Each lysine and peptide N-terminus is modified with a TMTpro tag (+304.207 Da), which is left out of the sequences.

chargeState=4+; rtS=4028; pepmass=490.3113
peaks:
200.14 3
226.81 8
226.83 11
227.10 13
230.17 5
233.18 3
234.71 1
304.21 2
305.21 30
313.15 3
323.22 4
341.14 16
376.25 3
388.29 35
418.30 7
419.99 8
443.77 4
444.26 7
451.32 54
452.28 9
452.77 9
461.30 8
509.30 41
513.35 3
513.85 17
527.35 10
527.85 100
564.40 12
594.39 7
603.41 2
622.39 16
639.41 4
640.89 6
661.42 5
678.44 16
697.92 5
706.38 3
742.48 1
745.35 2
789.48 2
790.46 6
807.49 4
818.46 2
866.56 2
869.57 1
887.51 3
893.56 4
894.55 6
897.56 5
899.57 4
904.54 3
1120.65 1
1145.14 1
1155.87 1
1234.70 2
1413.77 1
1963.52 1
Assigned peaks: y1 +K at 451.32, y2 +L at 564.40, y3 +N at 678.44, y4 +E at 807.49, y5 +P at 904.54, y5++ at 452.77, b1 +F at 452.28, b2 +G at 509.30, b3 +I at 622.39, b4++ +K at 527.85, b6++ +PE at 640.89, b7++ +N at 697.92, y3-NH3 at 661.42, y4-H2O at 789.48, y4-NH3 at 790.46, y5-NH3 at 887.51, y5-H2O++ at 443.77, y5-NH3++ at 444.26, a3 at 594.39, int. PE at 227.10, int. PEN at 341.14, int. GIK at 603.41, intact tag at 305.21
Best candidate: FGIKPENLK
Posterior probability: 0.99
Competing matches: none in contention
Mods: only the fixed ones
Elemental formula: C73[13C]21H155N15[15N]6O22
Share of listed intensity explained: 68%
Bond coverage: 8 of 8
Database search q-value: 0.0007
Source protein: Glycine--tRNA ligase (glyQS, Q6MNT9)
Position in protein: 230-238
Residues the ladder does not order: none

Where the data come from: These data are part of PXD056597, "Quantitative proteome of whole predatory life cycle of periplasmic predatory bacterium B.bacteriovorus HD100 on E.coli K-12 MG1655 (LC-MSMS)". The sample was sourced from Bdellovibrio bacteriovorus HD100. Conditions of this sample: strain: HD100 and K-12 MG1655; material: cell pellet; genotype: wild type; medium: Ca/HEPES buffer. Proteins were digested with trypsin. Tandem mass spectra were obtained on Orbitrap Fusion Lumos.